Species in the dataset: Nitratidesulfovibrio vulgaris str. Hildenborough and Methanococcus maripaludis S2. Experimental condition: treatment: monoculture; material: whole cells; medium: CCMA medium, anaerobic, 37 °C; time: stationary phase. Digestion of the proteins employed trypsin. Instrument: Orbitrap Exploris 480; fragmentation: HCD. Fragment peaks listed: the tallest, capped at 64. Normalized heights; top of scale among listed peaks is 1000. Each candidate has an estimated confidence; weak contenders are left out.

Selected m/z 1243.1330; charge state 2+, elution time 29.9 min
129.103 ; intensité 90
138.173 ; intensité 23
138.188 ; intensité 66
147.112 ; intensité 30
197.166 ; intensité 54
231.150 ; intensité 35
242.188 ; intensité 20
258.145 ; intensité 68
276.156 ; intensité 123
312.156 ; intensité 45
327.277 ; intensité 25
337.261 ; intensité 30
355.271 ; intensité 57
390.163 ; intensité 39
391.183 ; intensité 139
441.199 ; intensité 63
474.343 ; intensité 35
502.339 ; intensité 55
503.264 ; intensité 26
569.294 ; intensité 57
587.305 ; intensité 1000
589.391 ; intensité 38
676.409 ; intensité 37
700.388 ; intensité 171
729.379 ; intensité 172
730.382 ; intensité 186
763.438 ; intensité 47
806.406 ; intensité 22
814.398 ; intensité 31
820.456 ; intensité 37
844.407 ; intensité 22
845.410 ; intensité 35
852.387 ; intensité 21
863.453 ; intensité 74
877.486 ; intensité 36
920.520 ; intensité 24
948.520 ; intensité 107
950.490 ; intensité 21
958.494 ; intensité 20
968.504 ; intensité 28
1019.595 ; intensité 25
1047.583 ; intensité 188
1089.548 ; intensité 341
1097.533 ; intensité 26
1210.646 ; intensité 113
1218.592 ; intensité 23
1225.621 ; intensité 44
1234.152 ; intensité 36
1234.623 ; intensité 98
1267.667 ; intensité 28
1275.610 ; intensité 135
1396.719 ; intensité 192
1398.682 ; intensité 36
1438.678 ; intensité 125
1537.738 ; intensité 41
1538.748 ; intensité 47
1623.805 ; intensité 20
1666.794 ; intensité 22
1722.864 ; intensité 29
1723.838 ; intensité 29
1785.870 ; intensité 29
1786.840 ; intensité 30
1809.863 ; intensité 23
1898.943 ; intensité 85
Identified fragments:
  129.103 y(1)-H2O
  147.112 y(1)
  242.188 b(2)
  258.145 y(2)-H2O
  276.156 y(2)
  312.156 int PVD
  327.277 a(3)
  337.261 b(3)-H2O
  355.271 b(3)
  391.183 y(3)
  441.199 int PVDE
  474.343 a(4)
  502.339 b(4)
  569.294 y(5)-H2O
  587.305 y(5)
  676.409 b(6)
  700.388 y(6)
  763.438 b(7)
  820.456 b(8)
  863.453 y(7)
  877.486 b(9)
  920.520 a(10)
  948.520 b(10)
  1019.595 a(11)
  1047.583 b(11)
  1089.548 y(9)
  1210.646 b(12)
  1218.592 y(10)
  1234.623 p-NH3++
  1267.667 b(13)
  1275.610 y(11)
  1396.719 b(14)
  1438.678 y(12)
  1537.738 y(13)
  1538.748 y(13) 13C
  1785.870 b(17)
  1809.863 y(17)
  1898.943 b(18)
Peptide: KIIFSSSGGAVYGEPEYLPVDEK
Posterior probability: 99%
Other candidates: none close
Mods: none
Elemental formula: C114H173N25O37
Theoretical neutral mass: 2484.2424 Da
Mass error: +3.6 ppm
Share of listed intensity explained: 78%
Protein's organism: Methanococcus maripaludis
Observed mass: 2484.251 Da
Residues the ladder does not order: K1-I2, P15-E16, P19-V20